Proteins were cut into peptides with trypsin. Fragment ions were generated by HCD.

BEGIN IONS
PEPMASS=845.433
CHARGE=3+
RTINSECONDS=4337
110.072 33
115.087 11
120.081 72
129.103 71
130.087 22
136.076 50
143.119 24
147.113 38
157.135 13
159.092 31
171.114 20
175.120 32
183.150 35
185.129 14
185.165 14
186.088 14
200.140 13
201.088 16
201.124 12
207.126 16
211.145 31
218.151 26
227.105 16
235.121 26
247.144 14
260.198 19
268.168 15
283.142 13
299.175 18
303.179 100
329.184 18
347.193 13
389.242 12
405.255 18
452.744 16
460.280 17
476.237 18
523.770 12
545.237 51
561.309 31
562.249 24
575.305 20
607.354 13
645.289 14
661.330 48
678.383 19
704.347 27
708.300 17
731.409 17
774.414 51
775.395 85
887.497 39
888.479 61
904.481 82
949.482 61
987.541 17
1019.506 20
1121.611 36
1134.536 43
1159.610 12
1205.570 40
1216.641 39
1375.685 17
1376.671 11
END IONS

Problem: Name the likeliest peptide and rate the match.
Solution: KIYPGGAFDPLGLADDPEAFAELK [confident, 99%]

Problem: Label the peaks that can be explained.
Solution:
mz,ion
904.481,y8
120.081,imm F
129.103,y1-H2O
949.482,b9
545.237,internal PGGAFD
136.076,imm Y
1134.536,y10
1205.570,y11
1216.641,b12
147.113,y1
130.087,y1-NH3
1019.506,y9
678.383,y6
260.198,y2
405.255,b3
460.280,y4
1375.685,y13
452.744,y8^2+
268.168,internal PLG
186.088,internal GGA
645.289,internal PEAFAE
283.142,internal PGGA
607.354,y5
1159.610,b11
523.770,b10^2+
389.242,y3